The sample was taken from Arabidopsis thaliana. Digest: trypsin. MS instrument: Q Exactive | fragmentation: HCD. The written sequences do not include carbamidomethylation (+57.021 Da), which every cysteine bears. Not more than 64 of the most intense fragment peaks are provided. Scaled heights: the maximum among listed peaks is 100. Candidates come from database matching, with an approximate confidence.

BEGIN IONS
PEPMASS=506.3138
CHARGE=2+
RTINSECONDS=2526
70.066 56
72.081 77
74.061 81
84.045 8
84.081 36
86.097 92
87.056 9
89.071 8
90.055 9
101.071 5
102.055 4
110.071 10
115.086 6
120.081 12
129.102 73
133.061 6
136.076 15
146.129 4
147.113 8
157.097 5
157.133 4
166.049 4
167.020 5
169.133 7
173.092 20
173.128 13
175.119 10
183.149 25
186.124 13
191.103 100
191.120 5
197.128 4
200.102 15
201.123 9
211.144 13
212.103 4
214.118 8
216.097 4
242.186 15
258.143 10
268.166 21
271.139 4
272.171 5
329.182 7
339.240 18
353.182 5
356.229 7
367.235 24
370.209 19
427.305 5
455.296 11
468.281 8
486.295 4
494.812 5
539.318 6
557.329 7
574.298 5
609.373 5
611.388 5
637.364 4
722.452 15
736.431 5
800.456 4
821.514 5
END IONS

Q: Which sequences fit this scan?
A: {"LKNVPIGVTA": "99%"}

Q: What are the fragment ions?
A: P immonium = 70.066; V immonium = 72.081; T immonium = 74.061; K-17 immonium = 84.081; L/I immonium = 86.097; N immonium = 87.056; y_1 = 90.055; int. GV-28 = 129.102; int. GV = 157.097; int. VP-28 = 169.133; y_2-18 = 173.092; int. VT-28 = 173.128; int. PI-28 = 183.149; int. NV-28 = 186.124; y_2 = 191.103; int. VP = 197.128; int. VT = 201.123; int. PI = 211.144; int. NV = 214.118; b_2 = 242.186; int. GVT = 258.143; b_5-17(2+) = 268.166; y_4-18 = 329.182; b_3 = 356.229; int. VPIG = 367.235; a_4 = 427.305; b_4 = 455.296; int. PIGVT = 468.281; y_6-18 = 539.318; y_6 = 557.329; b_7 = 722.452; b_8 = 821.514